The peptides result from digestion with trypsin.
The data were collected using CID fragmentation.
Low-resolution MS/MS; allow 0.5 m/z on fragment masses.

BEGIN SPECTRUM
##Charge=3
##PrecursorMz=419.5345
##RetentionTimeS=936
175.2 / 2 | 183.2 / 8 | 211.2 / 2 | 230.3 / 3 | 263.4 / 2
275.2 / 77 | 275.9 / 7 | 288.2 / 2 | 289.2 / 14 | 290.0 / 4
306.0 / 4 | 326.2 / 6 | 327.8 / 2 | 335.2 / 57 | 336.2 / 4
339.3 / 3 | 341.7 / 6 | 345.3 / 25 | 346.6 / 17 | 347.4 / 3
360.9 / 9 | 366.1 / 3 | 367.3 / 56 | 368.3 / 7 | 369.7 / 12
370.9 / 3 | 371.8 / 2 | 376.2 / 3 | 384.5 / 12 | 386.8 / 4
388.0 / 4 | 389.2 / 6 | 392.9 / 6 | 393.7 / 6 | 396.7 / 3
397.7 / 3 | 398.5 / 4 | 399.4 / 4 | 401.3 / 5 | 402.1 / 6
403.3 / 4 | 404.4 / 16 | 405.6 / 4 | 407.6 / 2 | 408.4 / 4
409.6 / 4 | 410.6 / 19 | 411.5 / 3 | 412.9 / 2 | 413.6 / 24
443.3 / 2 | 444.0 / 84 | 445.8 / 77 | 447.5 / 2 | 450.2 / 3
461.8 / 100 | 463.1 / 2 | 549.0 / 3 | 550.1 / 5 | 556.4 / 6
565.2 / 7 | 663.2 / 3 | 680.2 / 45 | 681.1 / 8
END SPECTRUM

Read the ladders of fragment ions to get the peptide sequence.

For the precursor at m/z 419.5345 in charge state 3+, the neutral mass is 1255.582 Da.

In the y series, reading runs from the C-terminus and begins at water plus a proton (19.018):
y1 175.2: +156.2 = R
y2 335.2: +160.0 = C(+57.02)
y3 450.2: +115.0 = D
y4 565.2: +115.0 = D
y5 680.2: +115.0 = D
Gap from the last y ion to MH+: 576.4 = a stretch that the mass alone does not identify

The steps fix {576.4}DDDC[+57.0215]R, where a mass stands for residues that they leave open.

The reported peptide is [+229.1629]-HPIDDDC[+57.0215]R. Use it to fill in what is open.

Gap 576.4 -> [+229.1629]-HPI (576.359)
Peptide mass: 1255.582 Da (calculated).

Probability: 99%
Peak annotations:
y1	175.2
y2	335.2
y3	450.2
y4	565.2
y5	680.2
y7²⁺	445.8
b1	367.3
b3²⁺	289.2
b4²⁺	346.6
b5²⁺	404.4
b6²⁺	461.8
parent-H2O³⁺	413.6
b1+i	368.3
y5+i	681.1